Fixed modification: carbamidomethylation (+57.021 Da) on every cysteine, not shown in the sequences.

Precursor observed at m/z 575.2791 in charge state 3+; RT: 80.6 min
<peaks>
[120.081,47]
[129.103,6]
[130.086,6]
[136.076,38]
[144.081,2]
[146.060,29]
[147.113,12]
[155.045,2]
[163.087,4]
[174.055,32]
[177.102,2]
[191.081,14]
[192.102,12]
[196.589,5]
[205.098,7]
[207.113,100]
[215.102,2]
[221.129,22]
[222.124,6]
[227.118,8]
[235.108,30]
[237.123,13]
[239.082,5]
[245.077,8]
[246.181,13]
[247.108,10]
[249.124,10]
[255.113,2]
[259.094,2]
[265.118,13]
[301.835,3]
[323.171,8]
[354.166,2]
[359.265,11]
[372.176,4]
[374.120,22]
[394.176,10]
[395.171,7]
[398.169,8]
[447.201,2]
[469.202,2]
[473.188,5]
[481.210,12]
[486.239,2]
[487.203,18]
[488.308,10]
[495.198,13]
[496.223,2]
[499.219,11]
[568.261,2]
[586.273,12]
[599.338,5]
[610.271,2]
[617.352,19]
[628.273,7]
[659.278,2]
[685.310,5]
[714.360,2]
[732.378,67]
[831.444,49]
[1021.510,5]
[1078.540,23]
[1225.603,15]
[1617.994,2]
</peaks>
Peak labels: 147.11: y1 | 246.18: y2 | 359.27: y3 | 488.31: y4 | 617.35: y5 | 732.38: y6 | 831.44: y7 | 1021.51: y8 | 1078.54: y9 | 1225.60: y10 | 235.11: b2 | 398.17: b3 | 499.22: b4 | 129.10: y1-H2O | 130.09: y1-NH3 | 599.34: y5-H2O | 714.36: y6-H2O | 481.21: b4-H2O | 628.27: b5-H2O | 207.11: a2 | 177.10: int(FG-CO) | 205.10: int(FG) | 215.10: int(VD) | 221.13: int(TF-CO) | 237.12: int(YT-CO) | 245.08: int(DE) | 247.11: int(YT-H2O) | 249.12: int(TF) | 259.09: int(EE) | 265.12: int(YT) | 354.17: int(EEL-H2O) | 372.18: int(EEL) | 374.12: int(DEE) | 395.17: int(FGW(+3.99)) | 473.19: int(VDEE) | 487.20: int(DEEL) | 120.08: imm(F) | 136.08: imm(Y)
Candidate: SFYTFGW(+3.99)VDEELVK
Posterior probability: 90%
Chemical formula: C82H114N16O25; Calculated monoisotopic mass: 1722.8141 Da; Precursor error: +0.8 ppm; Backbone bonds with an ion: 12 of 13; Species: Sordaria macrospora; Precursor neutral mass: 1722.815 Da; Stretches of unproven order: S1-F2

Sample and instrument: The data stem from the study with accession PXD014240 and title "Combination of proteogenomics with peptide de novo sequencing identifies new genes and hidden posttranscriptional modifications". The sample is from Sordaria macrospora. Sample conditions: strain: R19027 (wild type); genotype: wild type; genome: PRJNA391581; material: mycelium; time: 7 days; medium: BMM liquid medium; method: trypsin digestion, pH 8. Enzyme: trypsin.